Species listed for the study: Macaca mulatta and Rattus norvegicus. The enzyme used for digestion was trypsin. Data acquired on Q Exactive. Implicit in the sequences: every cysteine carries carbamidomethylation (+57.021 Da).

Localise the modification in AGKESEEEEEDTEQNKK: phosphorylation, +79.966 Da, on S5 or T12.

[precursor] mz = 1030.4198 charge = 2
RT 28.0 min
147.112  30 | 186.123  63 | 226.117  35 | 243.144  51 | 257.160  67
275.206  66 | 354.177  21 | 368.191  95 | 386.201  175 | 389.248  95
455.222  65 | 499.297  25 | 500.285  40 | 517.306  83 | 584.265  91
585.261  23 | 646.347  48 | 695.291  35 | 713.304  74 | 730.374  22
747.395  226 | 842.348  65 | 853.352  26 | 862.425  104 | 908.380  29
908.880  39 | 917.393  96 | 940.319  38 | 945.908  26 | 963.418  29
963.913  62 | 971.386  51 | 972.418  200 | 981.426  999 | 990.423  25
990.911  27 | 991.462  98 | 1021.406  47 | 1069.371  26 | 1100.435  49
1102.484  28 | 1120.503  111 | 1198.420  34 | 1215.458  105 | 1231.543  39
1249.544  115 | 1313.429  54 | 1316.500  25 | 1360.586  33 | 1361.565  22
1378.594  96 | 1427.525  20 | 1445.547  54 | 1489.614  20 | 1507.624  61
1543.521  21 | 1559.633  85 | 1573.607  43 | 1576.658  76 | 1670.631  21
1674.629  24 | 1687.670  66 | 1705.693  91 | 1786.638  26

Position of the modification: S5. Written out: AGKES[+79.9663]EEEEEDTEQNKK. Localization to S5 is in line with y6 at 747.395, y9 at 1120.503 and y10 at 1249.544; localization to T12 is not.

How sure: confident, 99%
Explained peaks:
981.426  p-H3PO4 2+
747.395  y6
386.201  b4
1249.544  y10
1120.503  y9
1215.458  b11-H3PO4
862.425  y7
991.462  y8
1378.594  y11
917.393  y15-H3PO4 2+
389.248  y3
368.191  b4-H2O
1705.693  y14-H3PO4
584.265  b6-H3PO4
517.306  y4
1576.658  y13-H3PO4
713.304  b7-H3PO4
257.160  b3
275.206  y2
455.222  b5-H3PO4
842.348  b8-H3PO4
186.123  int GK
1507.624  y12
1445.547  b13-H3PO4
1313.429  b11
971.386  b9-H3PO4
243.144  int NK
1100.435  b10-H3PO4
646.347  y5
1021.406  p-H2O 2+
1573.607  b14-H3PO4
500.285  y4-NH3
1231.543  y10-H2O
908.880  b16-H3PO4 2+ isotope
940.319  b8
1198.420  b10
1360.586  y11-H2O
147.112  y1
908.380  b16-H3PO4 2+
1102.484  y9-H2O
945.908  y16-H3PO4 2+
853.352  y14-H3PO4 2+
1069.371  b9
1786.638  y14-NH3
1316.500  b12-H3PO4
499.297  y4-H2O
1674.629  y13
1361.565  y11-NH3
730.374  y6-NH3
1543.521  b13
1489.614  y12-H2O